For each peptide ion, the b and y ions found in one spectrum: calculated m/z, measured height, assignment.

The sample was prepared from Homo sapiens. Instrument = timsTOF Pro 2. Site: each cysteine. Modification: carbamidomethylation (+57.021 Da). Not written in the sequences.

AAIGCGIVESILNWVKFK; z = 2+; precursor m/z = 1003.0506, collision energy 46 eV
mass=1532.884 intensity=37 annotation=y13 / mass=1484.757 intensity=69 annotation=b14 / mass=1475.862 intensity=52 annotation=y12 / mass=1362.778 intensity=20 annotation=y11 / mass=1298.677 intensity=35 annotation=b13 / mass=1263.710 intensity=81 annotation=y10 / mass=1184.634 intensity=45 annotation=b12 / mass=1134.667 intensity=77 annotation=y9 / mass=1071.550 intensity=58 annotation=b11 / mass=1047.635 intensity=17 annotation=y8 /
mass=958.466 intensity=48 annotation=b10 / mass=934.551 intensity=100 annotation=y7 / mass=871.434 intensity=67 annotation=b9 / mass=821.467 intensity=76 annotation=y6 / mass=742.392 intensity=76 annotation=b8 / mass=707.424 intensity=58 annotation=y5 / mass=643.323 intensity=88 annotation=b7 / mass=530.239 intensity=10 annotation=b6 / mass=521.345 intensity=60 annotation=y4 / mass=473.218 intensity=91 annotation=b5 /
mass=422.276 intensity=53 annotation=y3 / mass=294.181 intensity=56 annotation=y2 / mass=256.166 intensity=71 annotation=b3

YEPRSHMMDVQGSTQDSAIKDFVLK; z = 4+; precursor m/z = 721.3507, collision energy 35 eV
mass=1312.099 intensity=37 annotation=b23²⁺ / mass=1246.534 intensity=18 annotation=b10 / mass=1147.466 intensity=10 annotation=b9 / mass=1135.636 intensity=38 annotation=y10 / mass=1067.470 intensity=59 annotation=b19²⁺ / mass=1057.019 intensity=52 annotation=y19²⁺ / mass=1020.609 intensity=14 annotation=y9 / mass=991.499 intensity=42 annotation=y18²⁺ / mass=933.577 intensity=31 annotation=y8 / mass=931.893 intensity=38 annotation=b16²⁺ /
mass=925.978 intensity=36 annotation=y17²⁺ / mass=901.398 intensity=38 annotation=b7 / mass=868.465 intensity=48 annotation=y16²⁺ / mass=862.540 intensity=44 annotation=y7 / mass=818.931 intensity=45 annotation=y15²⁺ / mass=770.358 intensity=38 annotation=b6 / mass=759.827 intensity=56 annotation=b13²⁺ / mass=754.901 intensity=50 annotation=y14²⁺ / mass=749.456 intensity=47 annotation=y6 / mass=726.391 intensity=34 annotation=y13²⁺ /
mass=687.800 intensity=100 annotation=b11²⁺ / mass=682.875 intensity=38 annotation=y12²⁺ / mass=633.299 intensity=24 annotation=b5 / mass=632.351 intensity=45 annotation=y11²⁺ / mass=623.771 intensity=51 annotation=b10²⁺ / mass=621.361 intensity=32 annotation=y5 / mass=574.237 intensity=91 annotation=b9²⁺ / mass=510.808 intensity=55 annotation=y9²⁺ / mass=506.334 intensity=44 annotation=y4 / mass=467.292 intensity=52 annotation=y8²⁺ /
mass=451.203 intensity=58 annotation=b7²⁺ / mass=385.683 intensity=71 annotation=b6²⁺ / mass=375.231 intensity=52 annotation=y6²⁺ / mass=359.265 intensity=34 annotation=y3 / mass=293.113 intensity=53 annotation=b2

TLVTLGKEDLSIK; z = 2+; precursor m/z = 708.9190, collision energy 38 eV
mass=1270.725 intensity=64 annotation=b12 / mass=1202.699 intensity=43 annotation=y11 / mass=1157.641 intensity=43 annotation=b11 / mass=1103.631 intensity=59 annotation=y10 / mass=1002.583 intensity=39 annotation=y9 / mass=957.525 intensity=43 annotation=b9 / mass=889.499 intensity=63 annotation=y8 / mass=832.477 intensity=49 annotation=y7 / mass=713.456 intensity=63 annotation=b7 / mass=704.383 intensity=60 annotation=y6 /
mass=575.340 intensity=64 annotation=y5 / mass=460.313 intensity=50 annotation=y4 / mass=415.255 intensity=60 annotation=b4 / mass=314.207 intensity=100 annotation=b3 / mass=215.139 intensity=68 annotation=b2

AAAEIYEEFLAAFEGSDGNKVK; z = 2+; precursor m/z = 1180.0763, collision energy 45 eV
mass=1335.690 intensity=62 annotation=y13 / mass=1208.583 intensity=32 annotation=b11 / mass=1151.569 intensity=32 annotation=y11 / mass=1137.546 intensity=95 annotation=b10 / mass=1024.462 intensity=89 annotation=b9 / mass=877.394 intensity=100 annotation=b8 / mass=748.351 intensity=70 annotation=b7 / mass=456.245 intensity=12 annotation=b5

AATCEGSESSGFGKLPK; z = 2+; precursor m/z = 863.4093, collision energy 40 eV
mass=1482.689 intensity=32 annotation=y14 / mass=1482.653 intensity=42 annotation=b15 / mass=1322.659 intensity=56 annotation=y13 / mass=1193.616 intensity=40 annotation=y12 / mass=1184.452 intensity=69 annotation=b12 / mass=1136.595 intensity=96 annotation=y11 / mass=1049.563 intensity=46 annotation=y10 / mass=920.520 intensity=32 annotation=y9 / mass=833.488 intensity=54 annotation=y8 / mass=806.299 intensity=87 annotation=b8 /
mass=746.456 intensity=65 annotation=y7 / mass=677.256 intensity=49 annotation=b7 / mass=542.366 intensity=100 annotation=y5 / mass=533.202 intensity=97 annotation=b5 / mass=404.160 intensity=90 annotation=b4 / mass=357.250 intensity=60 annotation=y3

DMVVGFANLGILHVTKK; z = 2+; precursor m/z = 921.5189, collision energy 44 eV
mass=1496.895 intensity=55 annotation=y14 / mass=1466.782 intensity=47 annotation=b14 / mass=1397.826 intensity=38 annotation=y13 / mass=1340.805 intensity=54 annotation=y12 / mass=1193.736 intensity=66 annotation=y11 / mass=1122.699 intensity=54 annotation=y10 / mass=1117.571 intensity=57 annotation=b11 / mass=1004.487 intensity=22 annotation=b10 / mass=947.466 intensity=27 annotation=b9 / mass=895.572 intensity=80 annotation=y8 /
mass=838.551 intensity=39 annotation=y7 / mass=834.381 intensity=61 annotation=b8 / mass=725.467 intensity=61 annotation=y6 / mass=720.339 intensity=57 annotation=b7 / mass=649.301 intensity=57 annotation=b6 / mass=612.383 intensity=63 annotation=y5 / mass=502.233 intensity=36 annotation=b5 / mass=376.255 intensity=60 annotation=y3 / mass=346.143 intensity=100 annotation=b3 / mass=247.075 intensity=79 annotation=b2

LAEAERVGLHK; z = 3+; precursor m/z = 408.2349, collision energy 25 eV
mass=838.489 intensity=22 annotation=y7 / mass=826.442 intensity=37 annotation=b8 / mass=709.447 intensity=29 annotation=y6 / mass=555.307 intensity=100 annotation=y10²⁺ / mass=519.788 intensity=44 annotation=y9²⁺ / mass=455.267 intensity=44 annotation=y8²⁺ / mass=284.172 intensity=22 annotation=y2